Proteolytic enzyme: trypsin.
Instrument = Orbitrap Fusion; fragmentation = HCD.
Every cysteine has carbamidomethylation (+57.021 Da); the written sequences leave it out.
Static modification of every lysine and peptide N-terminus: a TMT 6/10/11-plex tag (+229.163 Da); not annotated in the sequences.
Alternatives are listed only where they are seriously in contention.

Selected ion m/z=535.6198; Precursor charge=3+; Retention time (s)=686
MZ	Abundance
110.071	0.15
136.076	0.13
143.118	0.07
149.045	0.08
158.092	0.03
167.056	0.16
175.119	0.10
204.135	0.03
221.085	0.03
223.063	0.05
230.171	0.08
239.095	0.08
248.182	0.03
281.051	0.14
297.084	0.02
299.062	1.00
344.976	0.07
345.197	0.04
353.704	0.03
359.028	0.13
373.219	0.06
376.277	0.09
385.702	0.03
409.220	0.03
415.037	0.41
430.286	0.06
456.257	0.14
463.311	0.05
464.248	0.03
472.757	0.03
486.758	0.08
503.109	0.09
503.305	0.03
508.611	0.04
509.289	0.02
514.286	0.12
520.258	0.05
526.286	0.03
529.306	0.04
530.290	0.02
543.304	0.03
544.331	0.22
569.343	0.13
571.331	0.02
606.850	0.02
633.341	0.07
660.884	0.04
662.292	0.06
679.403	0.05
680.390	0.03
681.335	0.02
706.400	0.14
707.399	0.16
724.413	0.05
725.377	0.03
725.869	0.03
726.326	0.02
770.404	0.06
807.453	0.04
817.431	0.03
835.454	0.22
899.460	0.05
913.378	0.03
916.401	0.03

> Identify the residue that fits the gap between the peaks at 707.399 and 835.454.
Spacing 128.055 -> glutamine (Q), residue mass 128.059.

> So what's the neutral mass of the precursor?
M = (m/z − 1.00728) × 3 = 1603.838 Da.

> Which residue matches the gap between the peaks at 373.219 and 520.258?
The separation is 147.039, consistent with methionine (M) with oxidation at residue mass 147.035.

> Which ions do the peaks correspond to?
immonium H = 110.071, immonium Y = 136.076, y1-NH3 = 158.092, y1 = 175.119, cleaved tag = 230.171, y6-CH4SO 2+ = 353.704, y3 = 373.219, y6 2+ = 385.702, b2 = 430.286, y4-CH4SO = 456.257, b6 2+ = 486.758, prec-CH4SO 3+ = 514.286, y4 = 520.258, b7 2+ = 543.304, b3 = 544.331, y5-CH4SO = 569.343, y5 = 633.341, a4 = 679.403, y6-CH4SO = 706.400, b4 = 707.399, y6 = 770.404, b5-H2O = 817.431, b5 = 835.454

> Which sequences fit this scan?
TVNYQHIM[Oxidation]PTR
Match probability: 0.99

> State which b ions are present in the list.
b2, b3, b4, b5, b6 and b7.

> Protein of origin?
60S ribosomal protein L27 (CHLRE_17g701650v5, A8IQC1), residues 74 to 84.

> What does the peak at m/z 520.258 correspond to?
m/z 520.258 is y4: the last 4 residues (MPTR), charge 1+.

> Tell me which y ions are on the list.
y1, y3, y4, y5 and y6.